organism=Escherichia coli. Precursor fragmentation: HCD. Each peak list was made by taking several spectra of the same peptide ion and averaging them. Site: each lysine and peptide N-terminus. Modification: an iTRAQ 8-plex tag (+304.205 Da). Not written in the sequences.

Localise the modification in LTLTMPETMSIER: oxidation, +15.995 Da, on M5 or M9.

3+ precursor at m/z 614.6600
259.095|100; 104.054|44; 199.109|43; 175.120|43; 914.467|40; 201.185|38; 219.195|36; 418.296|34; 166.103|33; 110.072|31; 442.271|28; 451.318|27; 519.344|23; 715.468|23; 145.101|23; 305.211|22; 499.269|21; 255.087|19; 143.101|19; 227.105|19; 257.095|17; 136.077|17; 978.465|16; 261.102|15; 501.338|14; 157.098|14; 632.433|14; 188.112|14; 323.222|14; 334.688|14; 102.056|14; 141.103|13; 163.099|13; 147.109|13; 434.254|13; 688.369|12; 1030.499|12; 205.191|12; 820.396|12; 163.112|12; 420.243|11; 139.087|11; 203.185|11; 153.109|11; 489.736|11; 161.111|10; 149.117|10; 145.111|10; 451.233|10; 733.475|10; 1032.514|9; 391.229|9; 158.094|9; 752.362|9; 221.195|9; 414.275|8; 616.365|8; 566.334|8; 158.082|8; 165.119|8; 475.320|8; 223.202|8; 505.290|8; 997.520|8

Site assignment: M9 (LTLTMPETM[+15.9949]SIER). y8^2+ at 489.736, y6 at 752.362 and y8 at 978.465: consistent with M9, not with M5.

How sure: almost certain
Peaks accounted for: 102.056 is E immonium, 104.054 is M immonium, 158.094 is y1-NH3, 175.120 is y1, 305.211 is tag ion, 418.296 is b1, 489.736 is y8^2+, 501.338 is b2-H2O, 519.344 is b2, 632.433 is b3, 688.369 is y6-CH4SO, 715.468 is b4-H2O, 733.475 is b4, 752.362 is y6, 914.467 is y8-CH4SO, 978.465 is y8